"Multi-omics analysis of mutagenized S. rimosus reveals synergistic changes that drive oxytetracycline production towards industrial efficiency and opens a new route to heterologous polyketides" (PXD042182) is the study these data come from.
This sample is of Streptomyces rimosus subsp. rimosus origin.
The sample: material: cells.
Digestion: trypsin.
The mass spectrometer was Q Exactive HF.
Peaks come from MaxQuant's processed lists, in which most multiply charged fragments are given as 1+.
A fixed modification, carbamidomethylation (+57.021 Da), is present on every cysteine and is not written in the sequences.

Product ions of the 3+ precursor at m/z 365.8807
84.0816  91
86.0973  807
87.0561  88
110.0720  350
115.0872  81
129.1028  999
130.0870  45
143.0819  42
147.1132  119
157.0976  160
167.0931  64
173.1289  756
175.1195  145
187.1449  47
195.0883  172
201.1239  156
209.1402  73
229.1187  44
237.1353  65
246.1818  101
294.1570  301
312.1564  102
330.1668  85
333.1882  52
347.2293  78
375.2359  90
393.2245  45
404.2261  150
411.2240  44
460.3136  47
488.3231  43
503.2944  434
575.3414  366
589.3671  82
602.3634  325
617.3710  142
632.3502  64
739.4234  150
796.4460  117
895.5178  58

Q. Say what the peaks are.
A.
mz,ion
175.1195,y1 +R
333.1882,y3 +AS
404.2261,y4 +A
503.2944,y5 +V
602.3634,y6 +V
739.4234,y7 +H
796.4460,y8 +G
895.5178,y9 +V
201.1239,b2 +SL
173.1289,a2
115.0872,int(AA-CO)
129.1028,int(VG-CO)
143.0819,int(AA)
157.0976,int(VG)
167.0931,int(GH-CO)
195.0883,int(GH)
209.1402,int(HV-CO)
237.1353,int(HV)
294.1570,int(VGH)
393.2245,int(VGHV)
86.0973,Imm-L/I
110.0720,Imm-H

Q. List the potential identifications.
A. {"SLVGHVVAASR": "99%"}

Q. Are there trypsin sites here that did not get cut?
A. The peptide contains none.

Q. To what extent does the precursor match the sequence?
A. Theoretical m/z 365.8805; mass error +0.6 ppm.